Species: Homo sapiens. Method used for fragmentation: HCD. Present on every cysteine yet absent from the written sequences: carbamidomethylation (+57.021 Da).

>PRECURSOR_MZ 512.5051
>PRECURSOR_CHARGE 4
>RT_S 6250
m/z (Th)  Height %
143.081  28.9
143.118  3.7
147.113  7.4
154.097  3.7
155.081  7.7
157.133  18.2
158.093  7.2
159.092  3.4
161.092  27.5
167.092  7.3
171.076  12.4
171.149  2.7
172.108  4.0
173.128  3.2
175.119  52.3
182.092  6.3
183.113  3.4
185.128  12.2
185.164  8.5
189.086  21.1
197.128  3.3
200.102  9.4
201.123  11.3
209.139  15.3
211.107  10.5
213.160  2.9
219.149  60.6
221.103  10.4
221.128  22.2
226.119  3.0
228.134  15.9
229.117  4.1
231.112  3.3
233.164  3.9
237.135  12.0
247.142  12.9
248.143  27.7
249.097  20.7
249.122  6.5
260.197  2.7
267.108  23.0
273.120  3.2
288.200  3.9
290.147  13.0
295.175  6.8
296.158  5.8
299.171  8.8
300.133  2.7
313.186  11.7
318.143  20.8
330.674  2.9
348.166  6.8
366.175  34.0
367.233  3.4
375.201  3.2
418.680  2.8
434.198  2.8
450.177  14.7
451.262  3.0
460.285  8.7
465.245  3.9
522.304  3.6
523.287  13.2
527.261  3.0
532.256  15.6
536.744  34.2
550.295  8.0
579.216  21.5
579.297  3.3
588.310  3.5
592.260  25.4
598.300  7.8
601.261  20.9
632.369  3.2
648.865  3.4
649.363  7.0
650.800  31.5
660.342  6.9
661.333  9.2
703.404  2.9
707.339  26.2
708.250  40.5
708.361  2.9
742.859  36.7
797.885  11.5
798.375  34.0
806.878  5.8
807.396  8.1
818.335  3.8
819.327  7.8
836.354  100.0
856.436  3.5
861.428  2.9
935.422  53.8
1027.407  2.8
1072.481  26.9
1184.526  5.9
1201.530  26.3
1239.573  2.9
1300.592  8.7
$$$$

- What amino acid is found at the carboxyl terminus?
  Arginine (R)

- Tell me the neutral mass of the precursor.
  Neutral mass: 2045.991 Da; formula: (m/z − 1.00728) × 4.

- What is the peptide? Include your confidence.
  STFVQALVEHVKEECDR
Probability: 0.99

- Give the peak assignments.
    175.119 y1
  290.147 y2
  450.177 y3
  579.216 y4
  836.354 y6
  418.680 y6++
  935.422 y7
  1072.481 y8
  536.744 y8++
  1201.530 y9
  601.261 y9++
  1300.592 y10
  650.800 y10++
  434.198 y10+++
  707.339 y11++
  742.859 y12++
  189.086 b2
  158.093 y1-NH3
  273.120 y2-NH3
  818.335 y6-H2O
  819.327 y6-NH3
  592.260 y9-H2O++
  797.885 y13-H2O++
  798.375 y13-NH3++
  171.076 b2-H2O
  318.143 b3-H2O
  161.092 a2
  157.133 int AL-CO
  172.108 int QA-CO
  185.128 int AL
  185.164 int LV-CO
  200.102 int QA
  201.123 int VE-CO
  209.139 int HV-CO
  211.107 int VE-H2O
  213.160 int LV
  219.149 int FV-CO
  221.128 int TF-CO
  228.134 int VQ
  229.117 int VE
  231.112 int TF-H2O
  237.135 int HV
  247.142 int FV
  249.097 int EH-H2O
  249.122 int TF
  267.108 int EH
  299.171 int VQA
  313.186 int QAL
  348.166 int VEH-H2O
  366.175 int VEH
  375.201 int FVQ
  465.245 int VEHV